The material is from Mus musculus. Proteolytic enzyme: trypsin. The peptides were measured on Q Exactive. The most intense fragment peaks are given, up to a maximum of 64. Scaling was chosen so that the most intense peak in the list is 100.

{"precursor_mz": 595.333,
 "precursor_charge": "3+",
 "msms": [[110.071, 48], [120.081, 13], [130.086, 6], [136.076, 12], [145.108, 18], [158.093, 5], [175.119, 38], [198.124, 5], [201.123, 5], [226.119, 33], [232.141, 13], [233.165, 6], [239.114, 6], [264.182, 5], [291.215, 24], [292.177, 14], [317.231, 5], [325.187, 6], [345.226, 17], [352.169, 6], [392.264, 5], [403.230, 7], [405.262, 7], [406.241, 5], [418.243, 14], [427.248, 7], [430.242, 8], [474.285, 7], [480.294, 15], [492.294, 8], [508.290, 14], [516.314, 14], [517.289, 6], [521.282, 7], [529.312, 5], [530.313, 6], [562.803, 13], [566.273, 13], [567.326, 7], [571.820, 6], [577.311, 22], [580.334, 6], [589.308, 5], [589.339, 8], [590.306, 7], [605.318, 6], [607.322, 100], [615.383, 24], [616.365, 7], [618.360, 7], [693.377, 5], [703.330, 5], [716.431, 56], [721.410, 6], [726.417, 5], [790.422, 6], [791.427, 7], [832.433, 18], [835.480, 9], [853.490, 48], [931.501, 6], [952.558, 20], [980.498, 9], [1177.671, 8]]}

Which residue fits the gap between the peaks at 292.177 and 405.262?
The observed gap, 113.085, agrees with the residue mass of leucine or isoleucine (L/I), 113.084.

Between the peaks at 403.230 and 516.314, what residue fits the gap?
With a residue mass of 113.084, leucine or isoleucine (L/I) matches the gap of 113.084.

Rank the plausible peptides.
(+144.10)-FLSDPQVHTVLVER [secure, 99%]

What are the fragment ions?
110.07 → H immonium
120.08 → F immonium
145.11 → cleaved tag
158.09 → y1-NH3
175.12 → y1
198.12 → int PQ-CO
201.12 → int LS
226.12 → int PQ
239.11 → int HT
264.18 → a1
292.18 → b1
325.19 → int PQV
403.23 → y3
405.26 → b2
418.24 → y7-H2O^2
427.25 → y7^2
474.29 → b3-H2O
492.29 → b3
516.31 → y4
580.33 → y10-H2O^2
589.31 → b4-H2O
589.34 → y10^2
607.32 → b4
615.38 → y5
716.43 → y6
832.43 → b6
835.48 → y7-H2O
853.49 → y7
931.50 → b7
952.56 → y8
1177.67 → y10